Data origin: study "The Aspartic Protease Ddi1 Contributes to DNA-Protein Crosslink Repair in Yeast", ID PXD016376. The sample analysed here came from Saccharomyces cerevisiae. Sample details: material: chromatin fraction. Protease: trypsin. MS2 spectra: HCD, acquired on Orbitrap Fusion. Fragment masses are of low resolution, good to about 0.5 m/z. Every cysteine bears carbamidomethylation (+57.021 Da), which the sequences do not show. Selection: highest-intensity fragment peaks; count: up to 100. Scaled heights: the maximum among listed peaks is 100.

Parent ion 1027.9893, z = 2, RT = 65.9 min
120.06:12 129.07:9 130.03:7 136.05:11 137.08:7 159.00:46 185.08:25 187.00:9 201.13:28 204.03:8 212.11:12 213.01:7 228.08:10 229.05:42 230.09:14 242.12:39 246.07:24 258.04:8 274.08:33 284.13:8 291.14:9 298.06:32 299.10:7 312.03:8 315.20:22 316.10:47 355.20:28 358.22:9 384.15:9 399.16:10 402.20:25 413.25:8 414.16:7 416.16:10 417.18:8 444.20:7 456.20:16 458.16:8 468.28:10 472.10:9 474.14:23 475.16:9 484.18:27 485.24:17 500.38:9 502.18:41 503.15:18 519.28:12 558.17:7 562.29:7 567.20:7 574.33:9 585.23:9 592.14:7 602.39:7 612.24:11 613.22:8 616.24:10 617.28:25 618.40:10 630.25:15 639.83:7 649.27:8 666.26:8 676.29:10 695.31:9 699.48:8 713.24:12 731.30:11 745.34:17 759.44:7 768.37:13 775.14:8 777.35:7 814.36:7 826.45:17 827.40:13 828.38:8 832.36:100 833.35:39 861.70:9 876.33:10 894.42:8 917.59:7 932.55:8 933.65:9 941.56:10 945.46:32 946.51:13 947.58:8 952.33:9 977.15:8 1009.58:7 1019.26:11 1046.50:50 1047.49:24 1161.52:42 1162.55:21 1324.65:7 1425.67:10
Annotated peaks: 832.36 (y7); 1046.50 (y9); 316.10 (b3); 159.00 (Imm-W); 229.05 (b2); 1161.52 (y10); 502.18 (b4 or y4); 242.12 (y2); 833.35 (y7 M+1); 298.06 (b3-18); 945.46 (y8); 355.20 (y3); 201.13 (a2); 484.18 (b4-18); 617.28 (y5); 185.08 (y1); 1047.49 (y9 M+1); 474.14 (a4); 1162.55 (y10 M+1); 745.34 (y6); 630.25 (b5); 946.51 (y8 M+1); 713.24 (b6-18); 120.06 (Imm-F); 731.30 (b6); 136.05 (Imm-Y); 612.24 (b5-18); 1425.67 (y12); 876.33 (b7-18); 618.40 (y5 M+1); 894.42 (b7); 777.35 (y13(2+)); 814.36 (y7-18); 1324.65 (y11); 1009.58 (b8); 602.39 (a5)
Leading candidate: VESWQTYDTISQDFLGR(+10.01)
Reliability: firm
Modified residues: a heavy SILAC label on R17 | Molecular formula: C85[13C]6H133N19[15N]4O31 | Calculated mass: 2053.9621 Da | Explained intensity: 57% | Protein: Translation initiation factor eIF2B subunit epsilon (GCD6, P32501) | Residues: 285-301 | Protein's organism: Saccharomyces cerevisiae | Observed mass: 2053.964 Da | Stretches of unproven order: V1-E2, D13-F14